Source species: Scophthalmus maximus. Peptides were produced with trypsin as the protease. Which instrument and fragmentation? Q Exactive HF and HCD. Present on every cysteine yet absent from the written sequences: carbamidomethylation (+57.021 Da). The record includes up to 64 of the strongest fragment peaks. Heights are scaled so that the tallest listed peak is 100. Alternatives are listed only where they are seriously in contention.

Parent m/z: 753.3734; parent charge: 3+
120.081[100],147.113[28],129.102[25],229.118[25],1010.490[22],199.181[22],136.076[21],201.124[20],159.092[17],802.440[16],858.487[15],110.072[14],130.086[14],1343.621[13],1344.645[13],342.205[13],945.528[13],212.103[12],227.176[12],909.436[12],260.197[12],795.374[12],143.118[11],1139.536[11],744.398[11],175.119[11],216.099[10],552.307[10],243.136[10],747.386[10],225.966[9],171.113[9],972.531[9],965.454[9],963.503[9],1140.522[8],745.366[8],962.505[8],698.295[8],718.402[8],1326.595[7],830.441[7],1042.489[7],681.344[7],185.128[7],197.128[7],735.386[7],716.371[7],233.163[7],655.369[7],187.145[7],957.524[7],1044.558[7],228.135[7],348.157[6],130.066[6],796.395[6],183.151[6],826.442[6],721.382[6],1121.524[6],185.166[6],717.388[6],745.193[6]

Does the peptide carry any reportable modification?
Modifications to report: none.

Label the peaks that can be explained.
mz,ion
120.081,imm F
129.102,y1-H2O
130.086,y1-NH3
136.076,imm Y
143.118,int(LG-CO)
147.113,y1
171.113,int(LG)
199.181,int(LL-CO)
201.124,a2
216.099,int(TN)
227.176,int(LL)
229.118,b2
243.136,int(EL)
260.197,y2
342.205,b3
348.157,int(EAF)
552.307,y4
655.369,b6
681.344,y5
747.386,precursor-H2O+++
795.374,y6
802.440,b7
909.436,y7
972.531,b9
1010.490,y8
1121.524,y9-H2O
1139.536,y9
1326.595,y11-NH3
1343.621,y11

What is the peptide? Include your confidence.
VELLEAFLGFETNNEYEIK
Confidence in the match: 90%
Alternatives: none close